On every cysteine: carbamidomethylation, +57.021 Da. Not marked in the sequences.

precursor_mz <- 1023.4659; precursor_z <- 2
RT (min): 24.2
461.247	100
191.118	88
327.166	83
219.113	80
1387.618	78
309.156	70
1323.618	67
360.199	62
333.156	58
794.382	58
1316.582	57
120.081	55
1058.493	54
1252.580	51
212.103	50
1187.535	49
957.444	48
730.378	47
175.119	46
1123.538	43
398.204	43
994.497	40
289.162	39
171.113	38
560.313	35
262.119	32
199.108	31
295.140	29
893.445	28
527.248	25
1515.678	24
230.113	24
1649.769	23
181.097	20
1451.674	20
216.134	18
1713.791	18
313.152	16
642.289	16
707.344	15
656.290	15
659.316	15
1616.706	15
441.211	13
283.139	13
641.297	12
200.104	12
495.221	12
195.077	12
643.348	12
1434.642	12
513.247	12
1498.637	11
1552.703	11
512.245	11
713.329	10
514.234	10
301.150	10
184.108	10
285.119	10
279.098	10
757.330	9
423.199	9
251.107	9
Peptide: AFNPTQAEETYSM(ox)VTANR
Chance of being right: 99%
Molecular formula: C86H132N24O32S
Precursor error: +0.6 ppm
Bonds covered: 15 of 17
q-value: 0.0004
Protein match: Photosystem II D2 protein (psbD, A0A0G2QXI5)
Location: 235-252
Peak assignments: y1 at 175.119; y2 at 289.162; y3 at 360.199; y4 at 461.247; y5 at 560.313; y6 at 707.344; y7 at 794.382; y8 at 957.444; y9 at 1058.493; y10 at 1187.535; y11 at 1316.582; y12 at 1387.618; y13 at 1515.678; b2 at 219.113; b3 at 333.156; b6 at 659.316; y6-64 at 643.348; y8-64 at 893.445; y9-64 at 994.497; y10-64 at 1123.538; y11-64 at 1252.580; y12-64 at 1323.618; y13-64 at 1451.674; y13-17 at 1498.637; y15-64 at 1649.769; b5-18 at 513.247; b5-17 at 514.234; b6-17 at 642.289; b7-17 at 713.329; a2 at 191.118; internal PT-28 at 171.113; internal PT-18 at 181.097; internal NP-28 at 184.108; internal PT at 199.108; internal QA at 200.104; internal NP at 212.103; internal TQ at 230.113; internal FN at 262.119; internal TQA-18 at 283.139; internal NPT-18 at 295.140; internal TQA at 301.150; internal PTQ-18 at 309.156; internal NPT at 313.152; internal PTQ at 327.166; internal PTQA at 398.204; internal NPTQ at 441.211; internal PTQAE at 527.248; internal PTQAEE at 656.290; imm F at 120.081

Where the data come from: Cleaved with trypsin. The measurements were made on Q Exactive.